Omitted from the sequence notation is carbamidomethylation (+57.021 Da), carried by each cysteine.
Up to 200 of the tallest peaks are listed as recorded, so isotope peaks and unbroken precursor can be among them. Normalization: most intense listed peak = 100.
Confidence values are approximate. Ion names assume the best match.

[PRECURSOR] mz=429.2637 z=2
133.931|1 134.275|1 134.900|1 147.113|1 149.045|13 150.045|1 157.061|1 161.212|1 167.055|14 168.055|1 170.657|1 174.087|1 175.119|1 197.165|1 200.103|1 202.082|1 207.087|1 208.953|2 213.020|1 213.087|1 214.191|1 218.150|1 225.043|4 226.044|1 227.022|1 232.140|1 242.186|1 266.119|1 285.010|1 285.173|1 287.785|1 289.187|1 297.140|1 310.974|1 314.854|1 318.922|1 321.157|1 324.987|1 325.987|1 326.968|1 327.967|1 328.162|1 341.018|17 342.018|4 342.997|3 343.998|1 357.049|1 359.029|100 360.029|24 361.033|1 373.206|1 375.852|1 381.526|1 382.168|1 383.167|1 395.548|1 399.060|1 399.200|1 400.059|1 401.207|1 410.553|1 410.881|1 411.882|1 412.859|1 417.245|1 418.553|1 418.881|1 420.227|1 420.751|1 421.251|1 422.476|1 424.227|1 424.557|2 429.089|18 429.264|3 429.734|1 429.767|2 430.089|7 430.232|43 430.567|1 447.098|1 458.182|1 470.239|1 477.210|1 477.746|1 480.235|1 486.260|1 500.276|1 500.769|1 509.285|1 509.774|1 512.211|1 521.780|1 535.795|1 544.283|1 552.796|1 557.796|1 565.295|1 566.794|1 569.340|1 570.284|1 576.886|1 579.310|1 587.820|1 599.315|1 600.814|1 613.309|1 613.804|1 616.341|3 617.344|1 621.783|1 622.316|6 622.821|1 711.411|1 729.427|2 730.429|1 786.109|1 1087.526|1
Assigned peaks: 147.113 y(1) +K, 218.150 y(2) +A, 289.187 y(3) +A, 417.245 y(4) +Q, 616.341 y(6) +AQ, 729.427 y(7) +I, 242.186 b(2) +KI, 569.340 b(5) +AQQ, 285.173 b(5)^2+, 711.411 b(7) +AA, 599.315 y(6)-NH3, 214.191 a(2), 420.751 prec-NH3^2+, 429.264 prec^2+, 421.251 prec-NH3^2+ iso1, 429.767 prec^2+ iso1, 617.344 y(6) iso1, 730.429 y(7) iso1
Match: KIAQQAAK (90%)
Modifications: none; Monoisotopic mass: 856.5131 Da; Backbone bonds with an ion: 6 of 7; Source protein: DNA repair protein RAD50 (RAD50, Q92878); Protein positions: 808-815; Organism: Homo sapiens; Observed mass: 856.513 Da; Order taken from the database: A3-Q4

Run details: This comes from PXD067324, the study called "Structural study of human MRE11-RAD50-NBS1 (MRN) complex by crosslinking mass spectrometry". The sample originates from Homo sapiens. Recorded for this sample: material: purified recombinant MRN complex with ATM and DNA; strain: Expi293F (expression host); treatment: BS3 crosslinking with 80 bp dsDNA, ATP and ATM; extract: in-gel trypsin digest. enzyme=trypsin. Measured on Orbitrap Exploris 480. Multiply charged fragments may be listed at their singly charged m/z, since the data were charge-deconvoluted.